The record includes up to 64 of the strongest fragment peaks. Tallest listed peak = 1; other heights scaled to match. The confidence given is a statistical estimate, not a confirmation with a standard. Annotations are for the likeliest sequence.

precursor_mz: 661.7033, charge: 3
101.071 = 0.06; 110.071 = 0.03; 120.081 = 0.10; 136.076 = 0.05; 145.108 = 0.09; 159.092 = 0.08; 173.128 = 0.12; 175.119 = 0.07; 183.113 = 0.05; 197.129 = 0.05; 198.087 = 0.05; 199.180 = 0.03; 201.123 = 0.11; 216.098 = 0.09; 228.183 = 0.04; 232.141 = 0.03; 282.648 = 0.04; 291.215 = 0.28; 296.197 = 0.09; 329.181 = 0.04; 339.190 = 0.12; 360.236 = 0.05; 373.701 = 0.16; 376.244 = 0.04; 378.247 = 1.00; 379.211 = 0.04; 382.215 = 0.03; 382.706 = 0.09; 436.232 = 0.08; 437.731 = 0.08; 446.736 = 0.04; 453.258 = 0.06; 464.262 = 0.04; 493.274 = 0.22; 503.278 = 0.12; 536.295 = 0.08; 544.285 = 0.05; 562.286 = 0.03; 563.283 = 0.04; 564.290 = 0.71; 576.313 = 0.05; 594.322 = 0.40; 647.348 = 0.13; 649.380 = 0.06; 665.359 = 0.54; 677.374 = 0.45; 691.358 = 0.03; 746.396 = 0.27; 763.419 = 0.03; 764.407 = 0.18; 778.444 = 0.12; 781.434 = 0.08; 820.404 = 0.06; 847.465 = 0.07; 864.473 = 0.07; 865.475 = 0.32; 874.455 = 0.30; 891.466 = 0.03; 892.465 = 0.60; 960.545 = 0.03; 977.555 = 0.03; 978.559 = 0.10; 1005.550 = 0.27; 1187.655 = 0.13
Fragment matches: 291.22 y1, 378.25 y2, 493.27 y3, 594.32 y4, 665.36 y5, 778.44 y6, 865.48 y7, 978.56 y8, 232.14 b1, 379.21 b2, 436.23 b3, 564.29 b4, 677.37 b5, 764.41 b6, 892.47 b7, 1005.55 b8, 360.24 y2-H2O, 576.31 y4-H2O, 647.35 y5-H2O, 847.47 y7-H2O, 960.55 y8-H2O, 746.40 b6-H2O, 874.46 b7-H2O, 1187.66 b10-H2O, 536.30 a4, 649.38 a5, 864.47 a7, 977.56 a8, 173.13 LS-CO internal, 183.11 LS-H2O internal, 198.09 SQ-H2O internal, 201.12 LS internal, 216.10 SQ internal, 329.18 QLS internal, 101.07 imm Q, 120.08 imm F, 145.11 intact tag
Suggested sequence: [iTRAQ4plex]-SFGQLSQLLSIATDSK[iTRAQ4plex]
How sure: 99%
Close rivals: n/a
Molecular formula: C82[13C]6H147N21[15N]2O28 | Calculated monoisotopic mass: 1982.0928 Da | Mass error: -2.4 ppm | Matched intensity: 82% | Bonds covered: 15 of 15 | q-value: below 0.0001 | Protein match: Outer dynein arm-docking complex subunit 2 (Odad2, B2RY50) | Position in protein: 103-118 | Neutral mass: 1982.088 Da

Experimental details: This one is from Mus musculus. Sample details: material: sperm; itraq mix: Cmtm4 knockout and wild type. The proteins were cleaved with trypsin. Measured on Q Exactive.